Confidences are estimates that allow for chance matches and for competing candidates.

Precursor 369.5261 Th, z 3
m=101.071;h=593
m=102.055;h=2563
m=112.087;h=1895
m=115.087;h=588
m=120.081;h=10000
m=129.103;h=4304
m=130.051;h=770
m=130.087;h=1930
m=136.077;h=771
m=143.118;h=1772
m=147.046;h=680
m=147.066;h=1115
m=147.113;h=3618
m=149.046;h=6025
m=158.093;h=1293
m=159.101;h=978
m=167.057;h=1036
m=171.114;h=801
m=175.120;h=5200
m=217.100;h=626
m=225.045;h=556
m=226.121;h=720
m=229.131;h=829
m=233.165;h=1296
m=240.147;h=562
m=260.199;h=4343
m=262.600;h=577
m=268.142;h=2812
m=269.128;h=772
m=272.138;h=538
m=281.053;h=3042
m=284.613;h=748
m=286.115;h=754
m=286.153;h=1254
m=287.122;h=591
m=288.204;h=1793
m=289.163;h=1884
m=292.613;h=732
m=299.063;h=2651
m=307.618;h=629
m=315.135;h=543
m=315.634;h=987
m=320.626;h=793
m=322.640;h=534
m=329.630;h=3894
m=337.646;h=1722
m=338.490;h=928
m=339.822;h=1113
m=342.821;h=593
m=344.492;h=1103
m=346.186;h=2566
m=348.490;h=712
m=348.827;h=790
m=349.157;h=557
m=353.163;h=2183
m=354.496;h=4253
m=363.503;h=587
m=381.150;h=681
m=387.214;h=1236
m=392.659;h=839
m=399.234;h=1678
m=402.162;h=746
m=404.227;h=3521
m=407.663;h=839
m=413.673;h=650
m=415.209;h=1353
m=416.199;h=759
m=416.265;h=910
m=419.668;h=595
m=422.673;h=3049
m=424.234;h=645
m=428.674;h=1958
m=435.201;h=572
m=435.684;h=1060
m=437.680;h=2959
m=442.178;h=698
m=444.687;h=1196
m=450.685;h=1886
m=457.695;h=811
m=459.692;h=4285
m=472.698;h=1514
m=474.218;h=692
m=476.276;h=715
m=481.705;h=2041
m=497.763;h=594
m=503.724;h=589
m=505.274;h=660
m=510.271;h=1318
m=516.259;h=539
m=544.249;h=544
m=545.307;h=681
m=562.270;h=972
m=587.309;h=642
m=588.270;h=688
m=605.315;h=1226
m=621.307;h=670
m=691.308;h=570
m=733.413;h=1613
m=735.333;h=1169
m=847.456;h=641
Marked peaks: {"175.120": "y1 +R", "288.204": "y2 +L", "416.265": "y3 +Q", "545.307": "y4 +E", "286.153": "b2 +ER", "562.270": "b4 +FE", "691.308": "b5 +E", "158.093": "y1-NH3", "399.234": "y3-NH3", "268.142": "b2-H2O", "269.128": "b2-NH3", "415.209": "b3-H2O", "416.199": "b3-NH3", "544.249": "b4-H2O", "337.646": "b5-NH3 2+", "102.055": "a1", "101.071": "Imm-Q", "112.087": "Imm-R-NH3", "120.081": "Imm-F"}
Candidate: ERFEEQLR
How sure: 99%
Could also be: none
Modified residues: none
Chemical formula: C47H75N15O16
Monoisotopic mass: 1105.5516 Da
Error: +4.4 ppm
Intensity explained: 25%

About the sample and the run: Sample species: Saccharomyces cerevisiae. The protease used was trypsin. Fragmentation type: HCD.